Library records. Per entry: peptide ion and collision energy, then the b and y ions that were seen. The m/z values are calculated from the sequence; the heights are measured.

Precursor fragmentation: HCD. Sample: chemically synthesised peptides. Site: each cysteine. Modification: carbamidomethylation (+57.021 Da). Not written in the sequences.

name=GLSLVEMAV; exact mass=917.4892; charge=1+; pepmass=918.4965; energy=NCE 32
mass/charge | rel. int. | label
118.086 | 0.07 | y1
171.113 | 0.20 | b2
189.123 | 0.20 | y2
258.145 | 1.00 | b3
320.164 | 0.23 | y3
371.229 | 0.84 | b4
470.297 | 0.38 | b5
599.340 | 0.36 | b6
730.380 | 0.20 | b7
END

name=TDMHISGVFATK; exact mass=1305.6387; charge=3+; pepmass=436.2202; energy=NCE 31
mass/charge | rel. int. | label
147.113 | 0.54 | y1
217.082 | 0.20 | b2
233.637 | 0.13 | y4^2
248.160 | 0.84 | y2
283.171 | 0.02 | y5^2
319.198 | 0.70 | y3
466.266 | 0.87 | y4
480.269 | 0.58 | y9^2
485.181 | 0.39 | b4
545.789 | 0.15 | y10^2
565.334 | 0.09 | y5
598.265 | 0.14 | b5
603.303 | 0.29 | y11^2
622.356 | 0.31 | y6
709.388 | 1.00 | y7
742.319 | 0.25 | b7
822.472 | 0.65 | y8
841.387 | 0.13 | b8
959.531 | 0.09 | y9
END

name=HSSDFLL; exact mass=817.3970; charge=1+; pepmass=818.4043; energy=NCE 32
mass/charge | rel. int. | label
225.098 | 1.00 | b2
245.186 | 0.04 | y2
312.130 | 0.10 | b3
427.157 | 0.70 | b4
574.226 | 0.81 | b5
687.310 | 0.64 | b6
END

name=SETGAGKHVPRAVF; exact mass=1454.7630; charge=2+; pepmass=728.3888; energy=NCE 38
mass/charge | rel. int. | label
166.086 | 0.03 | y1
217.082 | 0.36 | b2
318.130 | 0.06 | b3
375.151 | 0.06 | b4
413.240 | 0.09 | y7^2
446.188 | 0.04 | b5
477.288 | 0.02 | y8^2
492.293 | 0.04 | y4
503.210 | 0.02 | b6
505.798 | 0.05 | y9^2
541.317 | 0.05 | y10^2
560.797 | 0.04 | b11^2
569.828 | 0.09 | y11^2
589.346 | 1.00 | y5
596.315 | 0.04 | b12^2
620.352 | 0.19 | y12^2
631.305 | 0.02 | b7
645.849 | 0.05 | b13^2
684.873 | 0.02 | y13^2
688.414 | 0.46 | y6
768.363 | 0.02 | b8
825.473 | 0.81 | y7
867.432 | 0.11 | b9
953.568 | 0.10 | y8
1010.589 | 0.26 | y9
1081.626 | 0.08 | y10
1138.648 | 0.20 | y11
1239.696 | 0.13 | y12
END

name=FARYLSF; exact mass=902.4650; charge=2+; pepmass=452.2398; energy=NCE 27
mass/charge | rel. int. | label
166.086 | 1.00 | y1
219.113 | 0.04 | b2
253.118 | 0.50 | y2
326.184 | 0.03 | b5^2
369.700 | 0.06 | b6^2
375.214 | 0.07 | b3
538.277 | 0.25 | b4
651.361 | 0.60 | b5
685.367 | 0.18 | y5
738.393 | 0.72 | b6
756.404 | 0.24 | y6
END

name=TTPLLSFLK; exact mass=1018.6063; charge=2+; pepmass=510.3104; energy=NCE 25
mass/charge | rel. int. | label
147.113 | 0.01 | y1
203.103 | 0.17 | b2
409.263 | 1.00 | y7^2
459.787 | 0.02 | y8^2
494.297 | 0.02 | y4
607.381 | 0.06 | y5
720.465 | 0.03 | y6
817.518 | 0.39 | y7
END

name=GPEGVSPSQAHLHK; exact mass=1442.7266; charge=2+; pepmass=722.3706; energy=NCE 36
mass/charge | rel. int. | label
147.113 | 0.12 | y1
155.081 | 0.51 | b2
284.124 | 0.54 | b3
284.172 | 0.29 | y2
341.146 | 0.31 | b4
397.256 | 0.06 | y3
440.214 | 0.07 | b5
459.251 | 0.05 | y8^2
527.246 | 0.06 | b6
534.315 | 0.21 | y4
580.812 | 0.06 | y11^2
605.352 | 0.15 | y5
820.442 | 0.20 | y7
917.495 | 0.83 | y8
1004.527 | 1.00 | y9
1103.596 | 0.09 | y10
1160.617 | 0.29 | y11
1289.660 | 0.08 | y12
END

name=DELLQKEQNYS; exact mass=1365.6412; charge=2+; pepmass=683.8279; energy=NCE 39
mass/charge | rel. int. | label
106.050 | 0.02 | y1
245.077 | 1.00 | b2
269.113 | 0.08 | y2
358.161 | 0.32 | b3
471.245 | 0.06 | b4
511.215 | 0.01 | y4
599.304 | 0.02 | b5
768.352 | 0.04 | y6
856.441 | 0.04 | b7
984.500 | 0.02 | b8
1098.543 | 0.02 | b9
END